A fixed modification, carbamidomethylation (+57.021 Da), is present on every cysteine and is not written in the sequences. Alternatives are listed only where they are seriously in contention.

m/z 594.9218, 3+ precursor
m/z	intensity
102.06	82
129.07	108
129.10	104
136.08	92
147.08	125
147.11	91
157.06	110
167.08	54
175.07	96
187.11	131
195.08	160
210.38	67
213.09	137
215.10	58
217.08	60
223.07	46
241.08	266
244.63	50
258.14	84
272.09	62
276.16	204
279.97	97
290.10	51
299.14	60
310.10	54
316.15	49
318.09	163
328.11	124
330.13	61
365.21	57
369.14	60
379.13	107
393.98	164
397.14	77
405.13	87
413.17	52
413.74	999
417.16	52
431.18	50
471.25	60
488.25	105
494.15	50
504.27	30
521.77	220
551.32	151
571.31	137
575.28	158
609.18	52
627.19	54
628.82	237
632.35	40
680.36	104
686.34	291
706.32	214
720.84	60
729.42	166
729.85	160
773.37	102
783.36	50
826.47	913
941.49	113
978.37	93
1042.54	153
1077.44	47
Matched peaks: y6 (706.32), y5 (575.28), y4 (488.25), b8 (978.37), Imm-E (102.06), y4 2+ (244.63), b9 (1077.44)
Ranked matches: {"KM[Oxidation]EEEEEGVMSPDTR": "90%"}
Precursor error: -0.7 ppm; Share of listed intensity explained: 9%; Measured neutral mass: 1781.744 Da; Residues the ladder does not order: K1-G8, P12-R15

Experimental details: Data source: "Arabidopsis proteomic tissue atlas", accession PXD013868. The sample comes from Arabidopsis thaliana. Conditions of this sample: strain: Columbia-0; genotype: wild type. For digestion, trypsin was used. Instrument = Q Exactive HF; fragmentation = HCD.